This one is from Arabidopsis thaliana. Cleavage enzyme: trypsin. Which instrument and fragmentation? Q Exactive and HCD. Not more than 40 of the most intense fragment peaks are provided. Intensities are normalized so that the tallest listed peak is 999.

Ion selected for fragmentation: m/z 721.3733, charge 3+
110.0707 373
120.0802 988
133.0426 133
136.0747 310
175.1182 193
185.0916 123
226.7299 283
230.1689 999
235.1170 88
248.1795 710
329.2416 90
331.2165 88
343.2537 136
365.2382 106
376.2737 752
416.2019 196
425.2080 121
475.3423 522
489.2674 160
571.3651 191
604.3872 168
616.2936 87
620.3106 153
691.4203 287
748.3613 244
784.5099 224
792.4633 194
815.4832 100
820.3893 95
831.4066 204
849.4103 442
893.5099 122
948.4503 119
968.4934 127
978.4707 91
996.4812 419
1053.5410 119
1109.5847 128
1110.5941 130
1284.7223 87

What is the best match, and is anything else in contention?
(tmt)-VC(cam)MQTFIC(cam)TTSEVK(tmt)
ID confidence: 99%
Competing matches: nothing close

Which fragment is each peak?
376.2737 y1
475.3423 y2
604.3872 y3
691.4203 y4
792.4633 y5
893.5099 y6
1053.5410 y7
329.2416 b1
489.2674 b2
620.3106 b3
748.3613 b4
849.4103 b5
996.4812 b6
831.4066 b5-18
978.4707 b6-18
968.4934 a6
120.0802 imm. F
133.0426 imm. C(cam)
230.1689 whole tag

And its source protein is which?
Uncharacterized protein At2g23090 (At2g23090, O64818), residues 42 to 55.

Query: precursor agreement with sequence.
The deviation from the calculated m/z of 721.3735 is -0.3 ppm.